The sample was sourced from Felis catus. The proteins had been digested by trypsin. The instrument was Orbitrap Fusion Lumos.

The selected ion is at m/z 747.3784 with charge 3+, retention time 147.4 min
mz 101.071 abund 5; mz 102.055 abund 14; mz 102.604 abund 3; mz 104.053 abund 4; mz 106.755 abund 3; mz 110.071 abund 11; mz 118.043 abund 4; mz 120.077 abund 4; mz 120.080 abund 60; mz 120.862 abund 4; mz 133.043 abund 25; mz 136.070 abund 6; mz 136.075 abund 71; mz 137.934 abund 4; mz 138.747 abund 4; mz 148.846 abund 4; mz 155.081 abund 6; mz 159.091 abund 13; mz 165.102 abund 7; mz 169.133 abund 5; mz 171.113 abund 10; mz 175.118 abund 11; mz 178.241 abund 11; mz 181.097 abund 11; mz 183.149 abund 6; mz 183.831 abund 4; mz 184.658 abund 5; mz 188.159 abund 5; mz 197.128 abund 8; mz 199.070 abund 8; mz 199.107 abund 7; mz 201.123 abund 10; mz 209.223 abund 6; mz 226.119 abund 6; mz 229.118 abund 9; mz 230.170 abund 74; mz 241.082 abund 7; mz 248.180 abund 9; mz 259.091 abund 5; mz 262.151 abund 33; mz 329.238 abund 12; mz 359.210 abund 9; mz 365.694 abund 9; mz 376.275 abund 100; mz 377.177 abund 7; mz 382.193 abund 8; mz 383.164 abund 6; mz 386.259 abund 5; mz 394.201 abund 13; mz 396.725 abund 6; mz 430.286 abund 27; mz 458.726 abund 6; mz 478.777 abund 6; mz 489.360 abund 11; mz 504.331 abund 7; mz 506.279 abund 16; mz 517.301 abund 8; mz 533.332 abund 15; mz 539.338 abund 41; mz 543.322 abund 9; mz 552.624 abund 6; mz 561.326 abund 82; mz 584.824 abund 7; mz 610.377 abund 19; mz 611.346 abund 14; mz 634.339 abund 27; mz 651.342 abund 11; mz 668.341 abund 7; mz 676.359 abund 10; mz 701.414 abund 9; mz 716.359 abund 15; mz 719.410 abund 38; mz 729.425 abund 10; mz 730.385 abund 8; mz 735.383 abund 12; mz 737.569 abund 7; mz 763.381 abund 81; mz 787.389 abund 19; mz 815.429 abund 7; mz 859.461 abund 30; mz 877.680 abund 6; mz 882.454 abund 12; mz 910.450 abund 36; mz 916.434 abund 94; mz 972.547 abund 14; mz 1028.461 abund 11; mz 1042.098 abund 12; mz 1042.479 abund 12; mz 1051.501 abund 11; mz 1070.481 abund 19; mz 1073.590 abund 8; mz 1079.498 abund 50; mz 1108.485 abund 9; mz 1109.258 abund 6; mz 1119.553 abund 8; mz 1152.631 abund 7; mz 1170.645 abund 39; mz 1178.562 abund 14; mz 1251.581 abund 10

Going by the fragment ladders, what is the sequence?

The precursor m/z of 747.3784 at charge 3+ translates to a neutral mass of 2239.113 Da.

y series, read from the C-terminus, beginning at water plus a proton (19.018):
y1 175.118: +156.100 = R
y2 262.151: +87.033 = S
y3 377.177: +115.026 = D
y? 859.461: +482.284 = a gap of unknown composition
y? 972.547: +113.086 = L/I
y? 1073.590: +101.043 = T
y? 1170.645: +97.055 = P
End of the y ladder to MH+: 1069.48 = a gap of unknown composition

b ladder (N-terminus first), start = proton (1.007):
b1 359.210: +358.203 = E with the terminal +229.16
b2 506.279: +147.069 = F
b3 634.339: +128.060 = Q
b4 763.381: +129.042 = E
b5 910.450: +147.069 = F
b6 1070.481: +160.031 = C(+57.02)

Putting the steps together: [TMT6plex]-EFQEFC[Carbamidomethyl]PTL{482.284}DSR. This is not a full sequence. L stands for leucine or isoleucine, which have the same mass.

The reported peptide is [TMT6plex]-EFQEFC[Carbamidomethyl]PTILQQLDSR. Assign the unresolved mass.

482.284 = LQQL (calculated 482.285)
Its calculated mass is 2239.115 Da, and the precursor gives 2239.113.

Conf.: 99%
Ion assignments:
763.381  b4
230.170  intact tag
120.080  Imm-F
1170.645  y10
910.450  b5
262.151  y2
859.461  y7
634.339  b3
133.043  Imm-C(cam)
1070.481  b6
506.279  b2
102.055  Imm-E
972.547  y8
1042.479  a6
882.454  a5
735.383  a4
175.118  y1
359.210  b1
1073.590  y9
1152.631  y10-H2O
377.177  y3
101.071  Imm-Q